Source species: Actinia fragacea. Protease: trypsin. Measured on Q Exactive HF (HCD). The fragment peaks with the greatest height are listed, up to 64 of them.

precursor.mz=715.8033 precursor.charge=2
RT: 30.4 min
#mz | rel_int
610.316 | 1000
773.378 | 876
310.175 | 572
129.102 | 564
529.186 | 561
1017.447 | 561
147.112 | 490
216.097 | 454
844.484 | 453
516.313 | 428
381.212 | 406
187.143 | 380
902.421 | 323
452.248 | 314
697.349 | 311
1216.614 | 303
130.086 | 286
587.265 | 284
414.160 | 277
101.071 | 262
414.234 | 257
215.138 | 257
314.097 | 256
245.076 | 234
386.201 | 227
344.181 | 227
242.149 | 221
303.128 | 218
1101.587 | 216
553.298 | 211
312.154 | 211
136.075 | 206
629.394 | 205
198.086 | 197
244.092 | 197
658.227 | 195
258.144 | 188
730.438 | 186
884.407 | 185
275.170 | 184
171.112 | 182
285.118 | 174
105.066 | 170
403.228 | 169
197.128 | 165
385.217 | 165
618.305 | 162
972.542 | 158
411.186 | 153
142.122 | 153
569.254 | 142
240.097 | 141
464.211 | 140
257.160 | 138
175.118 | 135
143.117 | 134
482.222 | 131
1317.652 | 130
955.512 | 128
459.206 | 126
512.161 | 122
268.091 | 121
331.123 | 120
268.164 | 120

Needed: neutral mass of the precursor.
Applying (m/z − 1.00728) × 2 yields 1429.592 Da.

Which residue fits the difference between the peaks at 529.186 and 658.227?
The spacing comes out at 129.041. That corresponds to glutamate (E), residue mass 129.043.

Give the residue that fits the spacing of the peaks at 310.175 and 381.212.
Spacing 71.037 -> alanine (A), residue mass 71.037.

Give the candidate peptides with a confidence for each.
[Gln->pyro-Glu]-QSSQDEYGTAAYK (confidence 99%)

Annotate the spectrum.
imm(Q) (101.071) | y1-H2O (129.102) | y1-NH3 (130.086) | imm(Y) (136.075) | y1 (147.112) | b3-H2O (268.091) | internal SSQ-H2O (285.118) | internal SSQ (303.128) | y2 (310.175) | internal SQD (331.123) | y3 (381.212) | b4 (414.160) | y4 (452.248) | b5-NH3 (512.161) | b5 (529.186) | y5 (553.298) | y6 (610.316) | b6 (658.227) | y7 (773.378) | y8-H2O (884.407) | y8 (902.421) | y9 (1017.447)
Probable second peptide in the scan: LTDEQNTLLQQK (2+), giving b2 (215.138) | y2 (275.170) | y3 (403.228) | b4 (459.206) | y4 (516.313) | b5 (587.265) | y5 (629.394) | y6 (730.438) | y7 (844.484) | y8 (972.542) | y9 (1101.587) | y10 (1216.614) | y11 (1317.652)